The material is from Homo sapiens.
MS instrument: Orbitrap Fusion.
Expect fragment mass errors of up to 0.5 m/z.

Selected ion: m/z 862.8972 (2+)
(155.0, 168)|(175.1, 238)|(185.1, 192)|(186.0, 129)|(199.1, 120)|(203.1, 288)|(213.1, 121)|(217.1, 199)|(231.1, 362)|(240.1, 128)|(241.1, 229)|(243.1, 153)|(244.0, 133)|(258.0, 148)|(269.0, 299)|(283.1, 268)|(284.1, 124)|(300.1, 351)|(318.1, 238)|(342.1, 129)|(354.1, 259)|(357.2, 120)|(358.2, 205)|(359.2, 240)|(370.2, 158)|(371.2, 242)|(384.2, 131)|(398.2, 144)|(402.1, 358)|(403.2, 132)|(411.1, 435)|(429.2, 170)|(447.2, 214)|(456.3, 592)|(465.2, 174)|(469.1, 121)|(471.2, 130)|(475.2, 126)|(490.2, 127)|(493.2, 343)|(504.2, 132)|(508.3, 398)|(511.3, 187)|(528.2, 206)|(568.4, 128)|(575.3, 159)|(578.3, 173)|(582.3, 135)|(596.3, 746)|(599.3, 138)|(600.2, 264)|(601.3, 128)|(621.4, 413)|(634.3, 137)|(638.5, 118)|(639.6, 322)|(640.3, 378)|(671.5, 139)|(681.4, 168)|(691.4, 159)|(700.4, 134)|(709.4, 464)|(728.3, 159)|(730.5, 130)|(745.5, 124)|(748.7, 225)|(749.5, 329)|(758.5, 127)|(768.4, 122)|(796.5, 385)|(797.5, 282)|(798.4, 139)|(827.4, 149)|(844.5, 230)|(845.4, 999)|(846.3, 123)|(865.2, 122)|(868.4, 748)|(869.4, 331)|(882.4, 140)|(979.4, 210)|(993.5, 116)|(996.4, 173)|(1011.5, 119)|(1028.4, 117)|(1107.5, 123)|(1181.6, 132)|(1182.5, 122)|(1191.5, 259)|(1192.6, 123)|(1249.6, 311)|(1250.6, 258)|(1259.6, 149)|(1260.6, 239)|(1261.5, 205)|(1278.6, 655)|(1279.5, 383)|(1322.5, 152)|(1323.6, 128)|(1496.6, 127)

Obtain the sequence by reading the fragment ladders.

The precursor at m/z 862.8972 with charge 2+ has a neutral mass of 1723.780 Da.

Take water plus a proton (19.018) as the start and read the y series from the C-terminus:
y? 155.0: +136.0 = unidentified residues
y? 269.0: +114.0 = N
y? 398.2: +129.2 = E
y? 511.3: +113.1 = L/I
y? 640.3: +129.0 = E
y? 868.4: +228.1 = possibly D + L/I, or E + V, or M + P, or N + N
y? 996.4: +128.0 = K/Q
y? 1181.6: +185.2 = possibly A + N, or G + K/Q
y? 1278.6: +97.0 = P
Intact peptide (MH+) less the final y ion: 446.2 = unidentified residues

From the N-terminus, the b series, with one proton (1.007) as its origin:
b2 231.1: +230.1 = possibly D + D, or E + T, or M + V
b3 318.1: +87.0 = S
b4 447.2: +129.1 = E

Result: [230.1 Da]SEP[185.2 Da](K/Q)[228.1 Da]ELEN[136.0 Da], incomplete where a mass is shown. L = Leu or Ile.

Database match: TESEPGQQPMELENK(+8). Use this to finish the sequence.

Gap 230.1 -> TE (230.090)
Gap 185.2 -> GQ (185.080)
Gap 228.1 -> PM (228.093)
Gap 136.0 -> K(+8) (136.109)
Whole peptide: calculated 1723.781 Da, measured 1723.780.

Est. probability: 99%
Explained peaks: {"155.0": "y1", "203.1": "a2", "213.1": "b2-H2O", "231.1": "b2", "269.0": "y2", "300.1": "b3-H2O", "318.1": "b3", "398.2": "y3", "429.2": "b4-H2O", "447.2": "b4", "493.2": "y4-H2O", "511.3": "y4", "639.6": "y11++", "640.3": "y5", "868.4": "y7", "869.4": "y7 isotope", "996.4": "y8", "1107.5": "y9-NH3", "1181.6": "y10", "1182.5": "y10 isotope", "1260.6": "y11-H2O", "1278.6": "y11", "1279.5": "y11 isotope"}